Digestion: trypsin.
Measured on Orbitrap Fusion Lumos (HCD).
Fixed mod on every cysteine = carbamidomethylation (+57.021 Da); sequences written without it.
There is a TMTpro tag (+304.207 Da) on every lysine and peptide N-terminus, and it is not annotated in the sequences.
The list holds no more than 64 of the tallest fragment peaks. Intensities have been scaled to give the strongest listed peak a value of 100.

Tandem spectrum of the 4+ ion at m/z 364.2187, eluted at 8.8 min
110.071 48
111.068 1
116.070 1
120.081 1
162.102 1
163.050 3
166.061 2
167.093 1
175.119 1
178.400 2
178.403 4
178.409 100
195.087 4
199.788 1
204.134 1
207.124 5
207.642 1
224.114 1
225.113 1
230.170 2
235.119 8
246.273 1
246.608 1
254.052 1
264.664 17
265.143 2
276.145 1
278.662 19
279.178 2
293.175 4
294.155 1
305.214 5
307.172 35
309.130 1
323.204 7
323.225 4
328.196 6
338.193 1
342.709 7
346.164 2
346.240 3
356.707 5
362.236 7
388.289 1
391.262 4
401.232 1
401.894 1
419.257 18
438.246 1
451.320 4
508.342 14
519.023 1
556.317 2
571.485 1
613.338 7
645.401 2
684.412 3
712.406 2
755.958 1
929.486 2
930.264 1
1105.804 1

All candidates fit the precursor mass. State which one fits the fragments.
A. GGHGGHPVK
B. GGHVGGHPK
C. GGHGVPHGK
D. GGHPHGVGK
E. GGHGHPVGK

C, namely GGHGVPHGK. The b and y ion matches total 7 for A, 8 for B, 12 for C, 6 for D and 8 for E.

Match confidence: very strong
Peaks accounted for: immonium H (110.07); int. GH-CO (167.09); int. GH (195.09); int. PH-CO (207.12); int. PH (235.12); b3++ (278.66); int. HGV (294.16); cleaved tag (305.21); b4++ (307.17); y3++ (323.20); b5++ (356.71); b1+ (362.24); a2+ (391.26); b2+ (419.26); y1+ (451.32); y2+ (508.34); b3+ (556.32); b4+ (613.34); y3+ (645.40); a5+ (684.41); b5+ (712.41)